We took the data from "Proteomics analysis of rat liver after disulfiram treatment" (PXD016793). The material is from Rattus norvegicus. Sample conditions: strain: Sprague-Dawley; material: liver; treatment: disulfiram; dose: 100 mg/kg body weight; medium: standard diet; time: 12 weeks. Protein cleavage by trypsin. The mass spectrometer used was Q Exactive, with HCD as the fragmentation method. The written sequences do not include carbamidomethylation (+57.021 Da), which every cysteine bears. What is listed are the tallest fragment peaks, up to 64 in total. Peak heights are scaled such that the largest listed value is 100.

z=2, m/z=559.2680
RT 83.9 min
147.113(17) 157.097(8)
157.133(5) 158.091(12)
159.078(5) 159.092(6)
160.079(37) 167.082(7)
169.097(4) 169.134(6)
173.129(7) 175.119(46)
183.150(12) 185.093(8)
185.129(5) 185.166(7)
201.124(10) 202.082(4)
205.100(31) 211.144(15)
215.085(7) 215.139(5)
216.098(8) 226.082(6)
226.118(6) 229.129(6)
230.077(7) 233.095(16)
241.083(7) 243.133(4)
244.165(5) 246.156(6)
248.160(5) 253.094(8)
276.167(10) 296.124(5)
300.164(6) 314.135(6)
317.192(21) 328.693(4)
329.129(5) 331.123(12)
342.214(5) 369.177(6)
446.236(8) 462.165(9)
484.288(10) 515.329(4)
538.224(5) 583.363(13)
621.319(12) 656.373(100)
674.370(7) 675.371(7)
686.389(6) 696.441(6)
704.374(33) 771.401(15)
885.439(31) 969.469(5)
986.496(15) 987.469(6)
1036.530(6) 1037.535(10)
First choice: MTNDPLEAAR
Assignment confidence: 0.99
PTMs: none; Calculated monoisotopic mass: 1116.5234 Da; Mass error: -1.7 ppm; Backbone bonds with an ion: 8 of 9; Taxon: Rattus norvegicus; Peptide ends: one end was not made by the enzyme; Order not fixed by the main ion series: P5-L6
Peak identities: 656.373 [y(6)], 175.119 [y(1)], 205.100 [a(2)], 885.439 [y(8)], 317.192 [y(3)], 233.095 [b(2)], 211.144 [PL internal], 986.496 [y(9)], 771.401 [y(7)], 183.150 [PL-CO internal], 158.091 [y(1)-NH3], 331.123 [TND internal], 462.165 [b(4)], 446.236 [y(4)], 216.098 [TN internal], 230.077 [ND internal], 215.085 [b(2)-H2O], 229.129 [y(2)-NH3], 300.164 [y(3)-NH3], 246.156 [y(2)], 215.139 [LE-CO internal], 329.129 [b(3)-H2O], 969.469 [y(9)-NH3], 243.133 [LE internal], 328.693 [y(6)^2], 202.082 [ND-CO internal]